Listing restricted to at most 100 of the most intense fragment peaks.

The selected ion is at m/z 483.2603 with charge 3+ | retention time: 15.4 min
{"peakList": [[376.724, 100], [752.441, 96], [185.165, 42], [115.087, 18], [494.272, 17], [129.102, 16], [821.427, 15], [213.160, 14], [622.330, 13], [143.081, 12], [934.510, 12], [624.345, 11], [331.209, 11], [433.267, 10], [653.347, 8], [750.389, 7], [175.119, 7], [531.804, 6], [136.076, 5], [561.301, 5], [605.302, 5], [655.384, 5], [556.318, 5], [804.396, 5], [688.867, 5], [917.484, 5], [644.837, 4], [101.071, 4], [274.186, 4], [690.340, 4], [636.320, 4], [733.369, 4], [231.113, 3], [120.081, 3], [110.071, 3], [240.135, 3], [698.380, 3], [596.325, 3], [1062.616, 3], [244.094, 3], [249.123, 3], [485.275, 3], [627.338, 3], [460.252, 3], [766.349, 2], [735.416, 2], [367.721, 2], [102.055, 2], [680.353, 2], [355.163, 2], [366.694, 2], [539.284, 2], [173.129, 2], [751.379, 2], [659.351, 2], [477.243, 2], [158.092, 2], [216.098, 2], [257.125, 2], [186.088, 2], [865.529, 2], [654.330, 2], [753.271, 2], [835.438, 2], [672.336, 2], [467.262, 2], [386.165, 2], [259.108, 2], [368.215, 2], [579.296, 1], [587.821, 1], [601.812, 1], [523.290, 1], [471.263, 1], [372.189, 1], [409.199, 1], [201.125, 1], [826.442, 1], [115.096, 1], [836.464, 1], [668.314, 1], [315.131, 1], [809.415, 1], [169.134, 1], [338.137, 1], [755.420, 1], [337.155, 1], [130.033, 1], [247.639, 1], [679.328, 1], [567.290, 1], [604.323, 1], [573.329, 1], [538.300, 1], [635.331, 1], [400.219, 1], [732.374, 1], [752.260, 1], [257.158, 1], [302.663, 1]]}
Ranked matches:
#1 AANEKLAQQYGVR (99%)
Formula: C62H102N20O20 | Theoretical neutral mass: 1446.7579 Da | Matched intensity: 34% | Source protein: Thioredoxin domain (Amuc_0147, B2ULU7) | Residues: 94-106 | Order taken from the database: none
Peak assignments: 101.071 -> Q immonium, 102.055 -> E immonium, 115.087 -> a2, 136.076 -> Y immonium, 143.081 -> b2, 158.092 -> y1-NH3, 175.119 -> y1, 247.639 -> y4++, 249.123 -> b5-NH3++, 257.125 -> b3, 257.158 -> y2-NH3, 274.186 -> y2, 315.131 -> internal ANE, 331.209 -> y3, 372.189 -> internal NEK, 386.165 -> b4, 477.243 -> y4-NH3, 485.275 -> internal NEKL, 494.272 -> y4, 523.290 -> y9-NH3++, 531.804 -> y9++, 587.821 -> y10-NH3++, 596.325 -> y10++, 605.302 -> y5-NH3, 622.330 -> y5, 627.338 -> b6, 644.837 -> y11-NH3++, 653.347 -> y11++, 680.353 -> y12-NH3++, 688.867 -> y12++, 698.380 -> b7, 733.369 -> y6-NH3, 750.389 -> y6, 804.396 -> y7-NH3, 809.415 -> b8-NH3, 821.427 -> y7, 826.442 -> b8, 917.484 -> y8-NH3, 934.510 -> y8, 1062.616 -> y9

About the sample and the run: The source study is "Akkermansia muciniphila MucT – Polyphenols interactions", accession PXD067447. The biological material was derived from Akkermansia muciniphila ATCC BAA-835. Recorded for this sample: strain: MucT (ATCC BAA-835); material: cells; medium: basal medium; treatment: vehicle control; time: 21 h. Digestion: trypsin. Spectra were acquired by HCD fragmentation; the instrument was Orbitrap Exploris 480.